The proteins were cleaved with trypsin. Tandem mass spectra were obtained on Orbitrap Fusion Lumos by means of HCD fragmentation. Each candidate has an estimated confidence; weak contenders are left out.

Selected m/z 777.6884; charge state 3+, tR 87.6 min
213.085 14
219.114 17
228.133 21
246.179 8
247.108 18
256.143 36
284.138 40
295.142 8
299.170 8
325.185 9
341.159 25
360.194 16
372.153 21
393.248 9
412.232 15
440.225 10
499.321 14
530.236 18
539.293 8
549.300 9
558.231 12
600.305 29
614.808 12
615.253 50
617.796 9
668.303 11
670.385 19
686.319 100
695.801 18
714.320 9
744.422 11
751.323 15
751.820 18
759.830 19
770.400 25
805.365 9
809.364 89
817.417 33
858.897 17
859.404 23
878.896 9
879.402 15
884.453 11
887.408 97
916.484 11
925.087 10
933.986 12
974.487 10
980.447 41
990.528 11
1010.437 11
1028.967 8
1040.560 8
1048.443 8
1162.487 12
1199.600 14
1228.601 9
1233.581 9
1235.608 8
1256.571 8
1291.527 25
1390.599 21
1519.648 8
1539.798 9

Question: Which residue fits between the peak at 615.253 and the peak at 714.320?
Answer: Here the gap is 99.067, a match for valine (V) with its residue mass of 99.068.

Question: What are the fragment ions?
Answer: 228.133 int(VQ), 246.179 y2, 247.108 a2, 256.143 int(PW-CO), 284.138 int(PW), 341.159 int(PWG), 372.153 b3, 393.248 y3, 440.225 int(PWGV), 530.236 a4, 539.293 int(PWGVV), 558.231 b4, 615.253 b5, 668.303 y5, 686.319 y17^3, 695.801 y11^2, 714.320 b6, 751.323 y12-NH3^2, 751.820 y12-NH3^2+i, 759.830 y12^2, 805.365 y6, 809.364 y13^2, 858.897 y14^2, 859.404 y14^2+i, 878.896 y15-NH3^2, 879.402 y15-NH3^2+i, 887.408 y15^2, 980.447 y16^2, 1028.967 y17^2, 1048.443 y8, 1162.487 y9, 1291.527 y10, 1390.599 y11

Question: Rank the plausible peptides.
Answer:
1) [Gln->pyro-Glu]-QYPWGVVQVENENHC[Carbamidomethyl]DFVK	99%